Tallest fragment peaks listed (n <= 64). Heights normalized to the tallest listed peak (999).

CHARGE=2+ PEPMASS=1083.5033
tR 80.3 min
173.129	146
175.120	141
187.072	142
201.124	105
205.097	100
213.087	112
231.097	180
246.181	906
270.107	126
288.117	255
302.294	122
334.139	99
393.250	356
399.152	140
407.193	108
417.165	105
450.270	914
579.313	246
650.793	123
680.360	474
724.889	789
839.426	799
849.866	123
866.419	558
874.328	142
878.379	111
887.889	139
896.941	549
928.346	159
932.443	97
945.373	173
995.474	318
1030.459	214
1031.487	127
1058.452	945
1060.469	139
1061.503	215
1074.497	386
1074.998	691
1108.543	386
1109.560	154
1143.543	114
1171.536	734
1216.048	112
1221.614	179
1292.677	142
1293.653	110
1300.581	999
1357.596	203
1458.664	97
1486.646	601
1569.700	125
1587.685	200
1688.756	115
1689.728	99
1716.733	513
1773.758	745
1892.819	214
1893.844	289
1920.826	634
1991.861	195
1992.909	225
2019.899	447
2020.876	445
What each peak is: 246.181 (y2 +VK) | 393.250 (y3 +F) | 450.270 (y4 +G) | 579.313 (y5 +E) | 680.360 (y6 +T) | 866.419 (y8 +GE) | 995.474 (y9 +E) | 1108.543 (y10 +L) | 1292.677 (y12 +AI) | 724.889 (y13 2+ +R) | 839.426 (y15 2+ +ND) | 896.941 (y16 2+ +D) | 874.328 (b7) | 945.373 (b8 +A) | 1058.452 (b9 +I) | 1171.536 (b10 +L) | 1300.581 (b11 +E) | 650.793 (b11 2+) | 1357.596 (b12 +G) | 1486.646 (b13 +E) | 1587.685 (b14 +T) | 1716.733 (b15 +E) | 1773.758 (b16 +G) | 1920.826 (b17 +F) | 2019.899 (b18 +V) | 928.346 (b8-NH3) | 849.866 (b15-H2O 2+) | 878.379 (b16-H2O 2+) | 1030.459 (a9) | 1143.543 (a10) | 1892.819 (a17) | 1074.497 (prec-H2O 2+) | 1074.998 (prec-NH3 2+) | 187.072 (internal EG) | 205.097 (internal GF) | 213.087 (internal ET-H2O) | 231.097 (internal ET) | 270.107 (internal GET-H2O) | 288.117 (internal GET) | 334.139 (internal EGF)
Sequences that fit:
1. [-17.0265]-QFDDNDRAILEGETEGFVK (prob. 0.99)
Mods: cyclisation to pyroglutamate on the N-terminus | Formula: C94H140N24O35 | Error: +0.3 ppm | Bond coverage: 15 of 18 | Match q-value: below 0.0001 | Species: Ectocarpus siliculosus | Measured neutral mass: 2164.992 Da

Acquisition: Sample: Ectocarpus siliculosus. The sample: strain: Ec32; material: histones from isolated nuclei; extract: acid-extracted histones, SDS-PAGE gel band, protease digest. Protease: trypsin. Spectra were recorded on Q Exactive HF-X using HCD fragmentation.